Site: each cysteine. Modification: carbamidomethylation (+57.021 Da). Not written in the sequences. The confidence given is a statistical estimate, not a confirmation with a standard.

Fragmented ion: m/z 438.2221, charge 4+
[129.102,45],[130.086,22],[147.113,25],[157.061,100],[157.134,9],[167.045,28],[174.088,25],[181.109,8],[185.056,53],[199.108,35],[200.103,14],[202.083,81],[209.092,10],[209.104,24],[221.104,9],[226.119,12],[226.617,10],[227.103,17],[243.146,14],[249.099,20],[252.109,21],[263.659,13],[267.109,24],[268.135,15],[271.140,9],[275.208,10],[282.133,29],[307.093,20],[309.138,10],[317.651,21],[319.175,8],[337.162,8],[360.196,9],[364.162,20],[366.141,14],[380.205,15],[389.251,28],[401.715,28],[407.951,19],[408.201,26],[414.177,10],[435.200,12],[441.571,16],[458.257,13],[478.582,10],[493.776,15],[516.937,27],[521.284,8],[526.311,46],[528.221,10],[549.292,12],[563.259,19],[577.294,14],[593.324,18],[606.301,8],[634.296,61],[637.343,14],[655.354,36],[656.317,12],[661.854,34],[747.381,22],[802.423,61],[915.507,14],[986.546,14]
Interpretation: SNPEHAQALFEHNKK
Confidence: 0.99
Other possibilities: none found
PTMs: none
Calculated mass: 1748.8594 Da
Error: -0.1 ppm
Explained intensity: 73%
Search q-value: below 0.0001
Protein match: Pyruvate-ferredoxin/flavodoxin oxidoreductase (por, A0AA86AQI5)
Protein positions: 1149-1163
Species: Sulfurospirillum multivorans
Order taken from the database: S1-N2, P3-E4, A6-Q7
Ion assignments: 147.113 -> y(1); 275.208 -> y(2); 389.251 -> y(3); 526.311 -> y(4); 263.659 -> y(4) 2+; 655.354 -> y(5); 802.423 -> y(6); 401.715 -> y(6) 2+; 915.507 -> y(7); 458.257 -> y(7) 2+; 986.546 -> y(8); 493.776 -> y(8) 2+; 593.324 -> y(10) 2+; 661.854 -> y(11) 2+; 441.571 -> y(11) 3+; 516.937 -> y(13) 3+; 202.083 -> b(2); 129.102 -> y(1)-H2O; 130.086 -> y(1)-NH3; 637.343 -> y(5)-H2O; 319.175 -> y(5)-H2O 2+; 549.292 -> y(9)-NH3 2+; 185.056 -> b(2)-NH3; 174.088 -> a(2); 271.140 -> a(3); 181.109 -> int(HA-CO); 199.108 -> int(PE-CO); 200.103 -> int(AQ); 209.092 -> int(PE-H2O); 209.104 -> int(HA); 227.103 -> int(PE); 243.146 -> int(NK); 249.099 -> int(EH-H2O); 252.109 -> int(HN); 267.109 -> int(EH); 337.162 -> int(HAQ); 364.162 -> int(PEH); 380.205 -> int(HNK); 408.201 -> int(HAQA); 414.177 -> int(FEH); 435.200 -> int(PEHA); 528.221 -> int(FEHN); 563.259 -> int(PEHAQ); 634.296 -> int(PEHAQA)

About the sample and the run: The study's record names Sulfurospirillum multivorans and Sulfurospirillum cavolei NBRC 109482. Recorded for this sample: material: cells; extract: crude extract, short SDS gel cleanup. The protease used was trypsin. Fragmentation was carried out by HCD, with Orbitrap Fusion as the instrument.